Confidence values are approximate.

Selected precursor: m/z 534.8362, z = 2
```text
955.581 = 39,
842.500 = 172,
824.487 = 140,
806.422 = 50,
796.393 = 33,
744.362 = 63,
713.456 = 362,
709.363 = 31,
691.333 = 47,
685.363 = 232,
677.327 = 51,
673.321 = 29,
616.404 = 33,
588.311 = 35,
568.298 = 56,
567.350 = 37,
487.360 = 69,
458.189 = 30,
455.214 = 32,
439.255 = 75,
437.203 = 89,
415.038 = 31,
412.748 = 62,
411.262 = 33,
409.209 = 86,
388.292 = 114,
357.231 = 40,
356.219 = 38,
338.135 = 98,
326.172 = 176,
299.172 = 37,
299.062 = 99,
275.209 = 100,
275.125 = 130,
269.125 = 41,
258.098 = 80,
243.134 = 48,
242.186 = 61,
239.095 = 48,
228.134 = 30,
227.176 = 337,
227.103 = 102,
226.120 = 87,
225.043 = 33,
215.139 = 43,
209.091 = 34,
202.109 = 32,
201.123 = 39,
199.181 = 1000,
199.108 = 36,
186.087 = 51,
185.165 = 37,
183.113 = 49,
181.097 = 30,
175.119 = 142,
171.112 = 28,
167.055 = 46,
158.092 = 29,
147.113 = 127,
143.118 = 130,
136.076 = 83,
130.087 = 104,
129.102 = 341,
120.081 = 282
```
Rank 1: LIEPEVIKK, confident
Elemental formula: C50H89N11O14
Calculated mass: 1067.6590 Da
Matched intensity: 59%
Bond coverage: 8 of 8
Neutral mass: 1067.658 Da
Fragment assignments:
y1-H2O	129.102
y1-NH3	130.087
y1	147.113
EP-CO internal	199.108
a2	199.181
EP-H2O internal	209.091
IE-CO internal	215.139
EP internal	227.103
b2	227.176
IK internal	242.186
IE internal	243.134
y2	275.209
PEV internal	326.172
b3	356.219
y6++	357.231
y3	388.292
y7-H2O++	412.748
PEVI internal	439.255
EPEV internal	455.214
y4	487.360
PEVIK internal	567.350
y5	616.404
y6	713.456
y7-H2O	824.487
y7	842.500
y8	955.581

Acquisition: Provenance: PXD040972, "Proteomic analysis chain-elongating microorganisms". A chain-elongating enrichment culture dominated by Clostridium kluyveri was grown in batch bioreactors with ethanol as the only substrate (or with added acetate or butyrate) to test whether the catabolic stoichiometry shifts, for example to direct ethanol-to-hexanoate conversion. Whole-cell shotgun proteomics compared biomass from the inoculum with samples taken at the start of later metabolic phases of the ethanol-only batch, each injected in technical replicate. Sample details: organism: Clostridium kluyveri-dominated enrichment culture; material: cell pellet; medium: mineral medium. For digestion, trypsin was used. The measurements used Q Exactive as the mass spectrometer and HCD for fragmentation.